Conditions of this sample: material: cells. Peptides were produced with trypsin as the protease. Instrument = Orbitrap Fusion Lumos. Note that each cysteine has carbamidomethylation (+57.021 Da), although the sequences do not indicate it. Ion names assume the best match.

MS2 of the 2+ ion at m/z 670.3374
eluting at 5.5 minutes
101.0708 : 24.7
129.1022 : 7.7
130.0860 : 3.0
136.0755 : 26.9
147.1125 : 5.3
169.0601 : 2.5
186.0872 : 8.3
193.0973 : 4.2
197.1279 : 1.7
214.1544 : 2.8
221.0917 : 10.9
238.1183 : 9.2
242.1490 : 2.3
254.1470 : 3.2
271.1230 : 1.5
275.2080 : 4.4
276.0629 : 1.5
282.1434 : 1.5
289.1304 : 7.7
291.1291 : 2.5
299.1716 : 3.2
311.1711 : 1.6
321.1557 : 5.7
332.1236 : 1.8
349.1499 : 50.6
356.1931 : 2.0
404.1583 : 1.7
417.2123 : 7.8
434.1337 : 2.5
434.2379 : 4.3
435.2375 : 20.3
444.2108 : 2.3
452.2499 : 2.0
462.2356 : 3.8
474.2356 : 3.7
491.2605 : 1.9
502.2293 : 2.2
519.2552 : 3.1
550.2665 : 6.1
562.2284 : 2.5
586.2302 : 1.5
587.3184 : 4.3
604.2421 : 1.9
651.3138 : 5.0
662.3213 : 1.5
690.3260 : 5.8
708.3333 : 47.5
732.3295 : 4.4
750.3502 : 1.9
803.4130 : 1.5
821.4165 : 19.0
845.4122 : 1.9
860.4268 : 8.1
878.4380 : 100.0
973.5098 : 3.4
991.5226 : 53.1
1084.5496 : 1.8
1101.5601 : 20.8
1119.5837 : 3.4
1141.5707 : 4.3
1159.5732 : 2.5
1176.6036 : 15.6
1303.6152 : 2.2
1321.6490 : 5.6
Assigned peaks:
- immonium Q, 101.07
- y1-H2O, 129.10
- y1-NH3, 130.09
- immonium Y, 136.08
- y1, 147.11
- int(GQ), 186.09
- a2, 193.10
- int(QL-CO), 214.15
- b2, 221.09
- int(QL), 242.15
- y2, 275.21
- int(DC), 276.06
- int(CK), 289.13
- int(GQL), 299.17
- a3, 321.16
- b3-NH3, 332.12
- b3, 349.15
- int(GQLG), 356.19
- int(DCK), 404.16
- int(GTDC), 434.13
- a4, 434.24
- y3, 435.24
- b4, 462.24
- a5, 491.26
- b5-NH3, 502.23
- b5, 519.26
- y4, 550.27
- y5, 651.31
- y6-H2O, 690.33
- y6, 708.33
- y7-H2O, 803.41
- y7, 821.42
- y8-H2O, 860.43
- y8, 878.44
- y9-H2O, 973.51
- y9, 991.52
- y10, 1119.58
- y11-NH3, 1159.57
- y11, 1176.60
Shortlist:
#1 YGQLGLGTDCKK (firm)
Elemental formula: C57H94N16O19S; Monoisotopic mass: 1338.6602 Da; Cleavages seen: 11 of 11; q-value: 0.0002; Order not fixed by the main ion series: none